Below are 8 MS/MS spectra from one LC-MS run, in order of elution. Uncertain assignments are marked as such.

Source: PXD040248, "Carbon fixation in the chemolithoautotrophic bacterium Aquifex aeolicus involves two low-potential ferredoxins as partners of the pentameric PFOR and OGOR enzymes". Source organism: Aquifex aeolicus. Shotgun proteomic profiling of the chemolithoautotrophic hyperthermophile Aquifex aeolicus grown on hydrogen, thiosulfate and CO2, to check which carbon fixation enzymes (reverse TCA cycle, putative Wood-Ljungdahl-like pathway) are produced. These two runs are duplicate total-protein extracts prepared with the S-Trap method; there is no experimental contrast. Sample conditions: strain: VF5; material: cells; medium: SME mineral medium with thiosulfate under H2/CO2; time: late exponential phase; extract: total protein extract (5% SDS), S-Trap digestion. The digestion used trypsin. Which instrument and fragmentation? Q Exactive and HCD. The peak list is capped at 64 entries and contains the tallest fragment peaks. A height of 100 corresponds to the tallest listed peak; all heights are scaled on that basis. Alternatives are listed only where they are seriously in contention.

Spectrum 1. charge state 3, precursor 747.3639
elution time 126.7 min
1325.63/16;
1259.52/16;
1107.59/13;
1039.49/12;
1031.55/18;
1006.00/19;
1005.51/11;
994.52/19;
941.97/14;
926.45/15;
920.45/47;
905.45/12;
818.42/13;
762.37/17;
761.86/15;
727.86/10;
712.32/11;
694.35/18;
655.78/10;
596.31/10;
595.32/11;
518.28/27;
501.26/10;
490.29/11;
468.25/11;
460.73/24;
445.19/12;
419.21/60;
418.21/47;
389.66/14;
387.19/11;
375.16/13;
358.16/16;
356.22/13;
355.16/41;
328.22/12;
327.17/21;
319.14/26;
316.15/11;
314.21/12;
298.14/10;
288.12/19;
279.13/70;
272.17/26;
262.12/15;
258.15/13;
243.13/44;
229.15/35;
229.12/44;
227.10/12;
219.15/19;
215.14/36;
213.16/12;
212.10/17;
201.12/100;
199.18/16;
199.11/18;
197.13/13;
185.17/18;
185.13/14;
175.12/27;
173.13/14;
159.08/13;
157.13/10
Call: DIESVEIKEFEPEYQEVR at M+1
Certainty: moderate
Next best: -
Neutral mass: 2239.070 Da (M+1 peak)
Matched peaks:
1325.63/16 y10;
1259.52/16 unknown;
1107.59/13 unknown;
1039.49/12 unknown;
1031.55/18 unknown;
1006.00/19 y16++;
1005.51/11 unknown;
994.52/19 unknown;
941.97/14 unknown;
926.45/15 unknown;
920.45/47 y7;
905.45/12 unknown;
818.42/13 unknown;
762.37/17 unknown;
761.86/15 unknown;
727.86/10 unknown;
712.32/11 unknown;
694.35/18 y5;
655.78/10 unknown;
596.31/10 unknown;
595.32/11 unknown;
518.28/27 unknown;
501.26/10 unknown;
490.29/11 unknown;
468.25/11 unknown;
460.73/24 y7++;
445.19/12 b4;
419.21/60 unknown;
418.21/47 unknown;
389.66/14 unknown;
387.19/11 unknown;
375.16/13 unknown;
358.16/16 b3;
356.22/13 unknown;
355.16/41 unknown;
328.22/12 unknown;
327.17/21 unknown;
319.14/26 unknown;
316.15/11 internal ESV;
314.21/12 unknown;
298.14/10 internal ESV-H2O;
288.12/19 unknown;
279.13/70 unknown;
272.17/26 unknown;
262.12/15 unknown;
258.15/13 unknown;
243.13/44 unknown;
229.15/35 unknown;
229.12/44 b2;
227.10/12 unknown;
219.15/19 unknown;
215.14/36 unknown;
213.16/12 unknown;
212.10/17 unknown;
201.12/100 a2;
199.18/16 unknown;
199.11/18 unknown;
197.13/13 unknown;
185.17/18 unknown;
185.13/14 unknown;
175.12/27 y1;
173.13/14 unknown;
159.08/13 unknown;
157.13/10 unknown

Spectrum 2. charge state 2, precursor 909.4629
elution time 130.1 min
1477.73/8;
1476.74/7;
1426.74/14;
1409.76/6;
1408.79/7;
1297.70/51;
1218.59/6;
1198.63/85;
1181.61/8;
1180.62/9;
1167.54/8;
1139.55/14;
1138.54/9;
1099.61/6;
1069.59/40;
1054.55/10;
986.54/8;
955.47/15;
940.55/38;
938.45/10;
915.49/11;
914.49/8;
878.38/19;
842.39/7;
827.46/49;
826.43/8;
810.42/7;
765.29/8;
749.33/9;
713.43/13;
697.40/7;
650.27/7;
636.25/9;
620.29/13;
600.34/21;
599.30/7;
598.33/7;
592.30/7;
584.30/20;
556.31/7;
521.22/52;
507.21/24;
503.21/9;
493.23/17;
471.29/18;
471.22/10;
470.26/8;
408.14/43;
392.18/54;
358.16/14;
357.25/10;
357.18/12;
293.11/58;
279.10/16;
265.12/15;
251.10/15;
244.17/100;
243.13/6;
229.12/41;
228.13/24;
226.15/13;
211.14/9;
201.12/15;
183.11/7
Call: IDYEVEEINLENIPK
Certainty: very strong
Next best: -
Matched intensity: 80%
Neutral mass: 1816.911 Da
Order not fixed by the main ion series: I1-D2, N9-L10, P14-K15
Matched peaks:
1477.73/8 unknown;
1476.74/7 unknown;
1426.74/14 y12;
1409.76/6 unknown;
1408.79/7 unknown;
1297.70/51 y11;
1218.59/6 b10;
1198.63/85 y10;
1181.61/8 y10-NH3;
1180.62/9 y10-H2O;
1167.54/8 unknown;
1139.55/14 unknown;
1138.54/9 unknown;
1099.61/6 unknown;
1069.59/40 y9;
1054.55/10 unknown;
986.54/8 unknown;
955.47/15 unknown;
940.55/38 y8;
938.45/10 unknown;
915.49/11 unknown;
914.49/8 unknown;
878.38/19 b7;
842.39/7 unknown;
827.46/49 y7;
826.43/8 unknown;
810.42/7 unknown;
765.29/8 unknown;
749.33/9 b6;
713.43/13 unknown;
697.40/7 unknown;
650.27/7 unknown;
636.25/9 unknown;
620.29/13 b5;
600.34/21 y5;
599.30/7 unknown;
598.33/7 unknown;
592.30/7 a5;
584.30/20 unknown;
556.31/7 unknown;
521.22/52 b4;
507.21/24 internal DYEV;
503.21/9 b4-H2O;
493.23/17 a4;
471.29/18 y4;
471.22/10 internal NLEN;
470.26/8 internal EINL;
408.14/43 internal DYE;
392.18/54 b3;
358.16/14 internal EVE;
357.25/10 y3;
357.18/12 internal EIN;
293.11/58 internal YE;
279.10/16 internal DY;
265.12/15 internal YE-CO;
251.10/15 internal DY-CO;
244.17/100 y2;
243.13/6 internal EI;
229.12/41 b2;
228.13/24 internal IN;
226.15/13 y2-H2O;
211.14/9 internal IP;
201.12/15 a2;
183.11/7 unknown

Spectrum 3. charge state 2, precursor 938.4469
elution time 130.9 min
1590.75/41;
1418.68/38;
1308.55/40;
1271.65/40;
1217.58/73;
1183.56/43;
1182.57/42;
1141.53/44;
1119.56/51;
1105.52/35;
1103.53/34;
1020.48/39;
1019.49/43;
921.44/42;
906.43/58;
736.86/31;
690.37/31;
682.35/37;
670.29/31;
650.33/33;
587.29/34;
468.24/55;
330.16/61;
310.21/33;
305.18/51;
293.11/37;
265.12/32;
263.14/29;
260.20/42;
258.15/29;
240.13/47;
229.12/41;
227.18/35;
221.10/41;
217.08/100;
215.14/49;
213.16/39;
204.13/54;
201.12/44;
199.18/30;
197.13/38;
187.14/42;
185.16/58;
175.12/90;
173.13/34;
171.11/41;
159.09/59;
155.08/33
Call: M[+15.9949]HDGFTFEVLDVYTGK at M+1
Certainty: moderate
Next best: -
Neutral mass: 1874.879 Da (M+1 peak)
Matched peaks:
1590.75/41 y14;
1418.68/38 unknown;
1308.55/40 b11;
1271.65/40 y11;
1217.58/73 unknown;
1183.56/43 unknown;
1182.57/42 unknown;
1141.53/44 unknown;
1119.56/51 unknown;
1105.52/35 unknown;
1103.53/34 unknown;
1020.48/39 unknown;
1019.49/43 unknown;
921.44/42 unknown;
906.43/58 unknown;
736.86/31 unknown;
690.37/31 unknown;
682.35/37 y6;
670.29/31 unknown;
650.33/33 unknown;
587.29/34 unknown;
468.24/55 y4;
330.16/61 unknown;
310.21/33 unknown;
305.18/51 y3;
293.11/37 unknown;
265.12/32 unknown;
263.14/29 unknown;
260.20/42 unknown;
258.15/29 unknown;
240.13/47 unknown;
229.12/41 unknown;
227.18/35 unknown;
221.10/41 b2-CH4SO;
217.08/100 unknown;
215.14/49 unknown;
213.16/39 unknown;
204.13/54 y2;
201.12/44 unknown;
199.18/30 unknown;
197.13/38 unknown;
187.14/42 unknown;
185.16/58 unknown;
175.12/90 unknown;
173.13/34 unknown;
171.11/41 unknown;
159.09/59 unknown;
155.08/33 unknown

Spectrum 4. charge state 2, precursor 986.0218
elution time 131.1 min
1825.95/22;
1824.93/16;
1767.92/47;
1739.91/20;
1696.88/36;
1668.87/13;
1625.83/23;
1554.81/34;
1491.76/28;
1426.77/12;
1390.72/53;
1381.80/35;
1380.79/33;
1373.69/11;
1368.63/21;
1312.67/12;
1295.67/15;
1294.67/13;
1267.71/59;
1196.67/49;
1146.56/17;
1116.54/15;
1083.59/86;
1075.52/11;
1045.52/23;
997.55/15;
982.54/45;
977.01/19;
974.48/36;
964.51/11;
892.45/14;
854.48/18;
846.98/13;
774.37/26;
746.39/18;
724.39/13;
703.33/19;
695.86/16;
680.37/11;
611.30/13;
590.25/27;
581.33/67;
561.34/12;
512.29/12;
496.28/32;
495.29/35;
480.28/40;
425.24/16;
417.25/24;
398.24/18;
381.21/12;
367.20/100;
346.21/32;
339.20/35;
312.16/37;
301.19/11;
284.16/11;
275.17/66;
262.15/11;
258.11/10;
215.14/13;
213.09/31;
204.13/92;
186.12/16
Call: VN[-17.0265]GLITPYRPMSLEAAAGK
Certainty: moderate
Next best: -
Neutral mass: 1970.029 Da
Matched peaks:
1825.95/22 b18 M+1;
1824.93/16 b18;
1767.92/47 b17;
1739.91/20 a17;
1696.88/36 b16;
1668.87/13 a16;
1625.83/23 b15;
1554.81/34 b14;
1491.76/28 y14;
1426.77/12 unknown;
1390.72/53 y13;
1381.80/35 unknown;
1380.79/33 unknown;
1373.69/11 y13-NH3;
1368.63/21 unknown;
1312.67/12 b12;
1295.67/15 b12-H2O M+1;
1294.67/13 b12-H2O;
1267.71/59 unknown;
1196.67/49 unknown;
1146.56/17 unknown;
1116.54/15 unknown;
1083.59/86 unknown;
1075.52/11 unknown;
1045.52/23 unknown;
997.55/15 b9;
982.54/45 unknown;
977.01/19 precursor-H2O++;
974.48/36 unknown;
964.51/11 unknown;
892.45/14 unknown;
854.48/18 unknown;
846.98/13 unknown;
774.37/26 unknown;
746.39/18 unknown;
724.39/13 unknown;
703.33/19 unknown;
695.86/16 y13++;
680.37/11 unknown;
611.30/13 unknown;
590.25/27 unknown;
581.33/67 b6;
561.34/12 unknown;
512.29/12 unknown;
496.28/32 unknown;
495.29/35 unknown;
480.28/40 b5;
425.24/16 unknown;
417.25/24 y5;
398.24/18 unknown;
381.21/12 internal N[-17.0265]GLI;
367.20/100 b4;
346.21/32 y4;
339.20/35 a4;
312.16/37 unknown;
301.19/11 unknown;
284.16/11 unknown;
275.17/66 y3;
262.15/11 unknown;
258.11/10 unknown;
215.14/13 internal IT;
213.09/31 unknown;
204.13/92 y2;
186.12/16 y2-H2O

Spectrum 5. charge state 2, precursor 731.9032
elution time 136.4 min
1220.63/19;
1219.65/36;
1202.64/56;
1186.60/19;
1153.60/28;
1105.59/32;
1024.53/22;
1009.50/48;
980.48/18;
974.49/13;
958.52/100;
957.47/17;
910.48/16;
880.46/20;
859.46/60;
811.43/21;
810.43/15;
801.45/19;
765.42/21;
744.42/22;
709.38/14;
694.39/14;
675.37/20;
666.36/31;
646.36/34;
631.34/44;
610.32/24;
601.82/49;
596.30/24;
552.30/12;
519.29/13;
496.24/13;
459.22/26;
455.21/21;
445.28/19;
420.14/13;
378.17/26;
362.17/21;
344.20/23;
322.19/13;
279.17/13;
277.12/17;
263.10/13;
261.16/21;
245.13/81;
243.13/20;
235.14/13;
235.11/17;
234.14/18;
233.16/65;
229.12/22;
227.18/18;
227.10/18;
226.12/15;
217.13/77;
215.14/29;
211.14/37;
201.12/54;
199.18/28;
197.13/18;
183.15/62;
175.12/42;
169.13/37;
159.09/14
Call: FIPFVDIADGQLK
Certainty: very strong
Next best: -
Matched intensity: 30%
Neutral mass: 1461.792 Da
Order not fixed by the main ion series: F1-I2, A8-D9, G10-K13
Matched peaks:
1220.63/19 unknown;
1219.65/36 unknown;
1202.64/56 y11;
1186.60/19 unknown;
1153.60/28 unknown;
1105.59/32 y10;
1024.53/22 unknown;
1009.50/48 unknown;
980.48/18 unknown;
974.49/13 unknown;
958.52/100 y9;
957.47/17 unknown;
910.48/16 unknown;
880.46/20 unknown;
859.46/60 y8;
811.43/21 unknown;
810.43/15 unknown;
801.45/19 unknown;
765.42/21 unknown;
744.42/22 y7;
709.38/14 unknown;
694.39/14 unknown;
675.37/20 unknown;
666.36/31 unknown;
646.36/34 unknown;
631.34/44 y6;
610.32/24 unknown;
601.82/49 y11++;
596.30/24 unknown;
552.30/12 unknown;
519.29/13 unknown;
496.24/13 unknown;
459.22/26 internal PFVD;
455.21/21 unknown;
445.28/19 y4;
420.14/13 unknown;
378.17/26 unknown;
362.17/21 internal FVD;
344.20/23 internal PFV;
322.19/13 unknown;
279.17/13 unknown;
277.12/17 unknown;
263.10/13 unknown;
261.16/21 b2;
245.13/81 unknown;
243.13/20 unknown;
235.14/13 unknown;
235.11/17 unknown;
234.14/18 unknown;
233.16/65 a2;
229.12/22 unknown;
227.18/18 unknown;
227.10/18 unknown;
226.12/15 unknown;
217.13/77 unknown;
215.14/29 unknown;
211.14/37 unknown;
201.12/54 unknown;
199.18/28 unknown;
197.13/18 unknown;
183.15/62 unknown;
175.12/42 unknown;
169.13/37 unknown;
159.09/14 unknown

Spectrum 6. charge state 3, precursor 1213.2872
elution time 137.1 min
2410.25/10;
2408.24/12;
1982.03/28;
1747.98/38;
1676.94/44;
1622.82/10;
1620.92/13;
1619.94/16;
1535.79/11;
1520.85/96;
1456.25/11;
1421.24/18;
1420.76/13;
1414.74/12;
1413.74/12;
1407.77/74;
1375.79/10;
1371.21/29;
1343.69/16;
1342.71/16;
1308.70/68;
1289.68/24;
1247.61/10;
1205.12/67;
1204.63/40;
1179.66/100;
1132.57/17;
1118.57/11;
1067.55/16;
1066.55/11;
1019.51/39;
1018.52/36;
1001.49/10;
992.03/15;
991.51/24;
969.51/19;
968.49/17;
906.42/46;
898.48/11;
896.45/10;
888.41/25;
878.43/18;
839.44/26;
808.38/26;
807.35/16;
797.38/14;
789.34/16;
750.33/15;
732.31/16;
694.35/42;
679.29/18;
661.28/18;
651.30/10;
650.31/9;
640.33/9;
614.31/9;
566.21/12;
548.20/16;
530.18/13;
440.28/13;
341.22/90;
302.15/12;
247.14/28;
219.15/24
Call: FVFSSSAAVYGIPESIPVKEDAPLNPINPYGETK at M+1
Certainty: strong
Next best: -
Matched intensity: 33%
Neutral mass: 3636.840 Da (M+1 peak)
Order not fixed by the main ion series: F1-V2, F3-A7, G11-I12, P13-I16, P17-D21, P23-L24, P26-I27, P29-K34
Matched peaks:
2410.25/10 unknown;
2408.24/12 y22;
1982.03/28 y18;
1747.98/38 unknown;
1676.94/44 unknown;
1622.82/10 unknown;
1620.92/13 unknown;
1619.94/16 unknown;
1535.79/11 unknown;
1520.85/96 unknown;
1456.25/11 y27++;
1421.24/18 unknown;
1420.76/13 y26++;
1414.74/12 y13 M+1;
1413.74/12 y13;
1407.77/74 unknown;
1375.79/10 unknown;
1371.21/29 y25++;
1343.69/16 unknown;
1342.71/16 y12;
1308.70/68 unknown;
1289.68/24 y24++;
1247.61/10 unknown;
1205.12/67 y22++ M+1;
1204.63/40 y22++;
1179.66/100 unknown;
1132.57/17 y10;
1118.57/11 unknown;
1067.55/16 unknown;
1066.55/11 unknown;
1019.51/39 unknown;
1018.52/36 y9;
1001.49/10 y9-NH3;
992.03/15 unknown;
991.51/24 y18++;
969.51/19 unknown;
968.49/17 unknown;
906.42/46 unknown;
898.48/11 unknown;
896.45/10 b9;
888.41/25 unknown;
878.43/18 b9-H2O;
839.44/26 unknown;
808.38/26 y7;
807.35/16 unknown;
797.38/14 b8;
789.34/16 unknown;
750.33/15 unknown;
732.31/16 unknown;
694.35/42 y6;
679.29/18 unknown;
661.28/18 unknown;
651.30/10 unknown;
650.31/9 unknown;
640.33/9 internal PVKEDA;
614.31/9 unknown;
566.21/12 unknown;
548.20/16 unknown;
530.18/13 unknown;
440.28/13 unknown;
341.22/90 unknown;
302.15/12 unknown;
247.14/28 b2;
219.15/24 a2

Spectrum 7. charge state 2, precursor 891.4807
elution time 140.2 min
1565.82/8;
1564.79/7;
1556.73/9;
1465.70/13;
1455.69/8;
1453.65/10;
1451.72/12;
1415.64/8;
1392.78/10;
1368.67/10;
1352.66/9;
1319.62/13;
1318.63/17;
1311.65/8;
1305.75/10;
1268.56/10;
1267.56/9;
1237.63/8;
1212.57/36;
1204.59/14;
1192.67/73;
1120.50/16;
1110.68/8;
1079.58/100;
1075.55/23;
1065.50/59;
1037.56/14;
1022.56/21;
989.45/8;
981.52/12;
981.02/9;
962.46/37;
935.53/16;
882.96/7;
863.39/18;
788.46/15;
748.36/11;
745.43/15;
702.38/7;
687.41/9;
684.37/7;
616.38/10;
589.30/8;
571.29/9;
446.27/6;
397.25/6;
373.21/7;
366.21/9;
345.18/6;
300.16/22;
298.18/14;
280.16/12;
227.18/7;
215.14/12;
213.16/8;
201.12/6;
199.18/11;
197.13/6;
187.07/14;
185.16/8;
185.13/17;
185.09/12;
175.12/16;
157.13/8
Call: FGSPSILGSFTAGLALSR at M+1
Certainty: very strong
Next best: -
Matched intensity: 39%
Neutral mass: 1780.947 Da (M+1 peak)
Order not fixed by the main ion series: F1-S3, G13-L14, A15-S17
Matched peaks:
1565.82/8 unknown;
1564.79/7 unknown;
1556.73/9 unknown;
1465.70/13 unknown;
1455.69/8 unknown;
1453.65/10 unknown;
1451.72/12 unknown;
1415.64/8 unknown;
1392.78/10 y14;
1368.67/10 unknown;
1352.66/9 unknown;
1319.62/13 unknown;
1318.63/17 unknown;
1311.65/8 unknown;
1305.75/10 y13;
1268.56/10 unknown;
1267.56/9 unknown;
1237.63/8 unknown;
1212.57/36 unknown;
1204.59/14 b13-H2O;
1192.67/73 y12;
1120.50/16 unknown;
1110.68/8 unknown;
1079.58/100 y11;
1075.55/23 unknown;
1065.50/59 unknown;
1037.56/14 unknown;
1022.56/21 y10;
989.45/8 unknown;
981.52/12 unknown;
981.02/9 unknown;
962.46/37 unknown;
935.53/16 y9;
882.96/7 unknown;
863.39/18 unknown;
788.46/15 y8;
748.36/11 unknown;
745.43/15 y15++;
702.38/7 b7;
687.41/9 y7;
684.37/7 b7-H2O;
616.38/10 y6;
589.30/8 b6;
571.29/9 b6-H2O;
446.27/6 y4;
397.25/6 unknown;
373.21/7 unknown;
366.21/9 unknown;
345.18/6 unknown;
300.16/22 unknown;
298.18/14 internal PSI;
280.16/12 internal PSI-H2O;
227.18/7 unknown;
215.14/12 unknown;
213.16/8 unknown;
201.12/6 unknown;
199.18/11 unknown;
197.13/6 unknown;
187.07/14 unknown;
185.16/8 unknown;
185.13/17 unknown;
185.09/12 unknown;
175.12/16 y1;
157.13/8 unknown

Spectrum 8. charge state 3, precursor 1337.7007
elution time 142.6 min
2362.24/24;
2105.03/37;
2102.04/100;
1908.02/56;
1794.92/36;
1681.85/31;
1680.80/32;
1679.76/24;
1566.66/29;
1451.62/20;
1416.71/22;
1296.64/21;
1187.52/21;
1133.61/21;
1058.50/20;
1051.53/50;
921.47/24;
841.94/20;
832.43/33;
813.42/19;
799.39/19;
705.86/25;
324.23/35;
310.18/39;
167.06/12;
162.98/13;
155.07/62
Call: LVVN[+0.9840]GLDAHNVYNLTGLIPLIVIDTYEHAYYVDYK at M+2
Certainty: moderate
Next best: LVVNGLDAHN[+0.9840]VYNLTGLIPLIVIDTYEHAYYVDYK at M+2 (very weak)
Neutral mass: 4010.080 Da (M+2 peak)
Matched peaks, taking the likeliest candidate:
2362.24/24 unknown;
2105.03/37 unknown;
2102.04/100 y17;
1908.02/56 b18;
1794.92/36 b17;
1681.85/31 b16;
1680.80/32 unknown;
1679.76/24 y13;
1566.66/29 y12;
1451.62/20 y11;
1416.71/22 unknown;
1296.64/21 b12;
1187.52/21 y9;
1133.61/21 b11;
1058.50/20 y8;
1051.53/50 y17++;
921.47/24 unknown;
841.94/20 unknown;
832.43/33 b16-H2O++;
813.42/19 unknown;
799.39/19 unknown;
705.86/25 b13++;
324.23/35 internal LIP;
310.18/39 y2;
167.06/12 unknown;
162.98/13 unknown;
155.07/62 unknown